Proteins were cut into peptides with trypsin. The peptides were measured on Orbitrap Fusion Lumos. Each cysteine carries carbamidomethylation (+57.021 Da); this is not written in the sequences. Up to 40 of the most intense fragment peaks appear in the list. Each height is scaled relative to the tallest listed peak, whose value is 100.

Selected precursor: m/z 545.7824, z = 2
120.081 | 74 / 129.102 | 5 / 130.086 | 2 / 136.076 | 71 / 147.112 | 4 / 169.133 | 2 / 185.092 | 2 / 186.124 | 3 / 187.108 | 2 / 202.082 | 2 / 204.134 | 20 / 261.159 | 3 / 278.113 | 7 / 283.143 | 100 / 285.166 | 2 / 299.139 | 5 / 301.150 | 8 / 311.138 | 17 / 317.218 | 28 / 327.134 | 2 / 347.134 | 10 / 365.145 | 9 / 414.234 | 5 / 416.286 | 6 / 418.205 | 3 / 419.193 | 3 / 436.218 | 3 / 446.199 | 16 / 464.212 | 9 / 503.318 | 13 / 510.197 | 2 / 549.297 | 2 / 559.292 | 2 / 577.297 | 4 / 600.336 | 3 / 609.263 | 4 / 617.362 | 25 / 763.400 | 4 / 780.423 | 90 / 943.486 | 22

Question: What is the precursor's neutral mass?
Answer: The calculation (m/z − 1.00728) × 2 returns 1089.550 Da.

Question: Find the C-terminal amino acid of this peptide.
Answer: Lysine (K).

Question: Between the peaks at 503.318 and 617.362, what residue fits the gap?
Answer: Between the peaks lies a gap of 114.044, matching asparagine (N), for which the residue mass is 114.043.

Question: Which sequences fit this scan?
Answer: FYYNSVIGK (99%)

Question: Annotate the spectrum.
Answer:
mz,ion
120.081,immonium F
129.102,y1-H2O
130.086,y1-NH3
136.076,immonium Y
147.112,y1
186.124,y2-H2O
187.108,y2-NH3
202.082,internal-NS
204.134,y2
278.113,internal-YN
283.143,a2
299.139,internal-YY-CO
301.150,internal-NSV
311.138,b2
317.218,y3
327.134,internal-YY
347.134,internal-YNS-H2O
365.145,internal-YNS
414.234,internal-NSVI
416.286,y4
464.212,internal-YNSV
503.318,y5
600.336,y6-NH3
617.362,y6
763.400,y7-NH3
780.423,y7
943.486,y8

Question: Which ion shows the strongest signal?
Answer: m/z 283.143 is due to a2, that is, the first 2 residues (FY), charge 1+, minus CO.

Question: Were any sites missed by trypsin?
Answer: Zero.